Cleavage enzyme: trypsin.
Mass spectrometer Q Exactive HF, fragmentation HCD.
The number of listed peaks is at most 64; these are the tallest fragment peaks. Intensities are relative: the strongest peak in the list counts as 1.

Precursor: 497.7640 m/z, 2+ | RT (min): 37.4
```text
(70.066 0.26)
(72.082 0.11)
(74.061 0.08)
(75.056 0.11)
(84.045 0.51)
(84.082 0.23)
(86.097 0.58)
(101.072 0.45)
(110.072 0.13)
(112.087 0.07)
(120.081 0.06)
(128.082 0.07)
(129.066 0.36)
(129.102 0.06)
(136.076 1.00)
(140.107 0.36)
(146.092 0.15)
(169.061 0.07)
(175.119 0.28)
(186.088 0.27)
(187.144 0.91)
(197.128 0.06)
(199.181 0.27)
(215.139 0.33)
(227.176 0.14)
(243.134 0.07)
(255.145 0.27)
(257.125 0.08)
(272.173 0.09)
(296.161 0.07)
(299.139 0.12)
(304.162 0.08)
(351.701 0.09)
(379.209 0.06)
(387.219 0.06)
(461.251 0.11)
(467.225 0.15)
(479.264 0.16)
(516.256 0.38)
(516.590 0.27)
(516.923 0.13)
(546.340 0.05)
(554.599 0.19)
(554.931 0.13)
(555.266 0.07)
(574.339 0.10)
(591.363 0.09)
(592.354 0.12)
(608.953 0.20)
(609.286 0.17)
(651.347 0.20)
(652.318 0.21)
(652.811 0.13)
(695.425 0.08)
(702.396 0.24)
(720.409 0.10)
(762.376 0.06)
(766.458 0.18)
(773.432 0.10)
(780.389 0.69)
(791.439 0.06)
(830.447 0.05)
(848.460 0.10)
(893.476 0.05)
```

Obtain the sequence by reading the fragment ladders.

The precursor sits at m/z 497.7640 with charge 2+, so the neutral mass is 993.513 Da.

From the C-terminus, the y series, with water plus one proton (19.018) as its origin:
y1 175.119: +156.101 = R
y2 304.162: +129.043 = E
y3 467.225: +163.063 = Y
y? 651.347: +184.122 = possibly A + L/I
y? 780.389: +129.042 = E
y? 893.476: +113.087 = L/I
Spacing between the final y ion and MH+: 101.04 = T

From these steps alone: TLE[gap 184.122]YER. L = Leu or Ile.

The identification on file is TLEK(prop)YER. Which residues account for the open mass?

Gap 184.122 -> K(prop) (184.121)
Total: 993.513 Da calculated, 993.513 Da from the precursor.

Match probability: 90%
Marked peaks:
74.061 → a1
84.045 → E-H2O immonium
86.097 → L/I immonium
112.087 → R-NH3 immonium
136.076 → Y immonium
175.119 → y1
187.144 → a2
197.128 → b2-H2O
215.139 → b2
304.162 → y2
467.225 → y3
651.347 → y4
762.376 → y5-H2O
780.389 → y5
893.476 → y6